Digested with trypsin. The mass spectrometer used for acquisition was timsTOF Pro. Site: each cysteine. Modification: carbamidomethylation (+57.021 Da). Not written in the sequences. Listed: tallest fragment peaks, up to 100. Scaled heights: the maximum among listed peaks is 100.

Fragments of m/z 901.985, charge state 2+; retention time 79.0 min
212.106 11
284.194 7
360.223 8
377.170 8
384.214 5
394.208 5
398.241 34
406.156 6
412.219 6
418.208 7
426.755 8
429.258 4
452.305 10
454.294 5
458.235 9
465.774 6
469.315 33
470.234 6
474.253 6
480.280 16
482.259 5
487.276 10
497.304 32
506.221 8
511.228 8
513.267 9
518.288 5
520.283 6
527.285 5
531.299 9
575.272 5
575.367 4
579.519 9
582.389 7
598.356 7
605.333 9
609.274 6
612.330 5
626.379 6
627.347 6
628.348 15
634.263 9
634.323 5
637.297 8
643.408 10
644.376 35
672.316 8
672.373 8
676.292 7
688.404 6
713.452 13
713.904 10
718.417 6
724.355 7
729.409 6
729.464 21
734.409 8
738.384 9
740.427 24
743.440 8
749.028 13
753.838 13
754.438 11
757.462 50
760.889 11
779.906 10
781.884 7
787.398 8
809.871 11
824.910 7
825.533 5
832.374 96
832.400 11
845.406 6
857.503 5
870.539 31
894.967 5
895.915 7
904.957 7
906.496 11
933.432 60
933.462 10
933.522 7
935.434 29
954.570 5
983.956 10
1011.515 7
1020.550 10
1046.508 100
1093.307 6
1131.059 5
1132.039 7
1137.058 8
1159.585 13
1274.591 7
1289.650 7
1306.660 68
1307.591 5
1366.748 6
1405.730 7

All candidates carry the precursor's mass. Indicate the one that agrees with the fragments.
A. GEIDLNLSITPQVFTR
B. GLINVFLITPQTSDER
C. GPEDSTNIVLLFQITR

The answer is B.

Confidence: firm, 99%
Fragment ions: 1046.508 = y9 | 832.374 = y7 | 1306.660 = y11 | 933.432 = y8 | 757.462 = b7 | 644.376 = b6 | 398.241 = b4 | 469.315 = a5 | 497.304 = b5 | 870.539 = b8 | 740.427 = b7-NH3 | 729.464 = a7 | 480.280 = b5-NH3 | 1159.585 = y10 | 506.221 = y4 | 1289.650 = y11-NH3 | 284.194 = b3 | 1405.730 = y12 | 627.347 = b6-NH3 | 1366.748 = b13-H2O | 954.570 = b9-NH3